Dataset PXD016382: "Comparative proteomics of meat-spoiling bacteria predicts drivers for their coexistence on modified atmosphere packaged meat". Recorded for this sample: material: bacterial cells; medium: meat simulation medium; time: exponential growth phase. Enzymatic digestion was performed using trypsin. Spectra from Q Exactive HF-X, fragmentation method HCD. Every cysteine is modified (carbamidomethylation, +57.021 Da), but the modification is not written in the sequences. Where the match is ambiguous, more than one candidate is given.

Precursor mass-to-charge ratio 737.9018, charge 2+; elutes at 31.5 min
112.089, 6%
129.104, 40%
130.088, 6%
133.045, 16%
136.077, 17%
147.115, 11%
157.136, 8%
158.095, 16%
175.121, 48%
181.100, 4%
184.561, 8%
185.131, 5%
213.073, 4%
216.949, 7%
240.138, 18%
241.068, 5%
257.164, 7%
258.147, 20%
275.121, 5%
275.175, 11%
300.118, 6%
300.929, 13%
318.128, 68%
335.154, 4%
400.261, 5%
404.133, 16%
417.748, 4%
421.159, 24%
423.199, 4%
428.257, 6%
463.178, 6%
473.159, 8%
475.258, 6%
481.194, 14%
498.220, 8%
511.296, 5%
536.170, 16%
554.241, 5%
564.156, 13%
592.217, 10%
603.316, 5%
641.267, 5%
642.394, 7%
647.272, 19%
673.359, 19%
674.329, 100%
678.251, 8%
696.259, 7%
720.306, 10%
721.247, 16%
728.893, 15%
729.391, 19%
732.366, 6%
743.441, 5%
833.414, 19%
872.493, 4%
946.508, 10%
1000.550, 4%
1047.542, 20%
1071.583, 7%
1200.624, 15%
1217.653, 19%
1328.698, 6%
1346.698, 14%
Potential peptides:
1. KEGLTITEQAEQK [99%]
PTMs: none; Chemical formula: C62H107N17O24; Calculated mass: 1473.7675 Da; Error: +14.6 ppm; Backbone bonds with an ion: 11 of 12; Protein match: UPF0291 protein RAK27_05765 (RAK27_05765, A0AAW9K454); Position in protein: 19-31; Species: Carnobacterium maltaromaticum; Precursor neutral mass: 1473.789 Da
Fragment assignments:
- y1-H2O, 129.104
- y1-NH3, 130.088
- y1, 147.115
- b2-H2O, 240.138
- y2-H2O, 257.164
- b2, 258.147
- y2, 275.175
- a4, 400.261
- b4, 428.257
- y4, 475.258
- b5-H2O, 511.296
- y5, 603.316
- b6, 642.394
- precursor-H2O²⁺, 728.893
- precursor-NH3²⁺, 729.391
- y6, 732.366
- b7, 743.441
- y7, 833.414
- b8, 872.493
- y8, 946.508
- b9, 1000.550
- y9, 1047.542
- b10, 1071.583
- b11, 1200.624
- y11, 1217.653
- b12, 1328.698
- y12, 1346.698